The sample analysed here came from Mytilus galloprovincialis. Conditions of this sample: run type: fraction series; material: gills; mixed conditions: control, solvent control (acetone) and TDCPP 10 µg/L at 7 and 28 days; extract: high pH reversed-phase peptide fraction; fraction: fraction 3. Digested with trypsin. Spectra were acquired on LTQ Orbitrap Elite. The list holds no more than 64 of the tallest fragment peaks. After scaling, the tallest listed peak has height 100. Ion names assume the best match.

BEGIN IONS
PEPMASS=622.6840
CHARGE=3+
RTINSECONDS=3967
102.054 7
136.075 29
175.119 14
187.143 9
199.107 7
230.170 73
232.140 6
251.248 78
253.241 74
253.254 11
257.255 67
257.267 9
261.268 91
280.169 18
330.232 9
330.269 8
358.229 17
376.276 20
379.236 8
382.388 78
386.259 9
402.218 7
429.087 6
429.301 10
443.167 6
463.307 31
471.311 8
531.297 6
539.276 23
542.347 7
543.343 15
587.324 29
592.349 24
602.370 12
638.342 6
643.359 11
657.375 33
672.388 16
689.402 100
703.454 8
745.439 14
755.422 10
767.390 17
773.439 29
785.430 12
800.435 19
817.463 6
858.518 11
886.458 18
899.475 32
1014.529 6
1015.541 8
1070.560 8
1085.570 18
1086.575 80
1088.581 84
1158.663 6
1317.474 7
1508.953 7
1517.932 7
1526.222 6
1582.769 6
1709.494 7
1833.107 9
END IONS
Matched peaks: 376.276 = y1+; 463.307 = y2+; 592.349 = y3+; 689.402 = y4+; 817.463 = y5+; 429.301 = b2+; 543.343 = b3+; 672.388 = b4+; 773.439 = b5+; 800.435 = y5-NH3+; 755.422 = b5-H2O+; 745.439 = a5+; 102.054 = immonium E; 136.075 = immonium Y; 230.170 = cleaved tag
Sequence: AK(+229.16)NETLYQPESK(+229.16) (very high, 99%)
Monoisotopic mass: 1865.0300 Da | Error: +0.1 ppm | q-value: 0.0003 | Taxon: Mytilus galloprovincialis | Observed mass: 1865.030 Da